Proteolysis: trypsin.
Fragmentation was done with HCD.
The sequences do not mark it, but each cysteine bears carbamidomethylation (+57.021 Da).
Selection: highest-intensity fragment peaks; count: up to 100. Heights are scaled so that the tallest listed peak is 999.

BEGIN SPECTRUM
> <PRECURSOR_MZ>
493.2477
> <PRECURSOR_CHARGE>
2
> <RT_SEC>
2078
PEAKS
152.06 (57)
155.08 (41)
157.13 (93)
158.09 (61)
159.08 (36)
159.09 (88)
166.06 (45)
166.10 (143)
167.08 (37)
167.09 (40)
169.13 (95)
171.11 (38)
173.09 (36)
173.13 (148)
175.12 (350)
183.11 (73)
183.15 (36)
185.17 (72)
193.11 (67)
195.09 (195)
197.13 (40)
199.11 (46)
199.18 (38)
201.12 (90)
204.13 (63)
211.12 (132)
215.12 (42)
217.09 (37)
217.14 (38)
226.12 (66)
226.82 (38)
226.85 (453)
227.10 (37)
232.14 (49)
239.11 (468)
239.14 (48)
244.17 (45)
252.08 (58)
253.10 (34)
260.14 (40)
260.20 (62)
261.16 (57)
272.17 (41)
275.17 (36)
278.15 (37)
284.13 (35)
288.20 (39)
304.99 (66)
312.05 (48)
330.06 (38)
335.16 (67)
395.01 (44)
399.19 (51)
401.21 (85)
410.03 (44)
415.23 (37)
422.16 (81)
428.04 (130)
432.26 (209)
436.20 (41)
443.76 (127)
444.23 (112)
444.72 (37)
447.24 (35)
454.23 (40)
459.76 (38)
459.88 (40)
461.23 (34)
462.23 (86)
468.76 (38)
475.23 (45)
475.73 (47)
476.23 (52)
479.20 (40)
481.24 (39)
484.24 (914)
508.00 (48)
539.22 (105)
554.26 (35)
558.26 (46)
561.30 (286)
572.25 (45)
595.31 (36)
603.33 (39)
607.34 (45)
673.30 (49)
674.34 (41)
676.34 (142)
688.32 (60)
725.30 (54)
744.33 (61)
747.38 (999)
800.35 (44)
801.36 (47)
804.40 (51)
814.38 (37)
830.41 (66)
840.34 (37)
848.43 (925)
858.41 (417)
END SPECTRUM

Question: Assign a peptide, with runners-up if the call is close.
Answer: HTWESIGR [0.99]

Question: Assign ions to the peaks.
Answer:
  158.09 y1-NH3
  159.09 immonium W
  171.11 int(IG)
  173.13 int(SI-CO)
  175.12 y1
  183.11 int(SI-H2O)
  201.12 int(SI)
  211.12 a2
  215.12 y2-NH3
  232.14 y2
  239.11 b2
  415.23 y4-NH3
  432.26 y4
  484.24 precursor-H2O++
  561.30 y5
  747.38 y6
  830.41 y7-H2O
  848.43 y7

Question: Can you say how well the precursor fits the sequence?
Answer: We calculate m/z 493.2461, so the error is +3.2 ppm.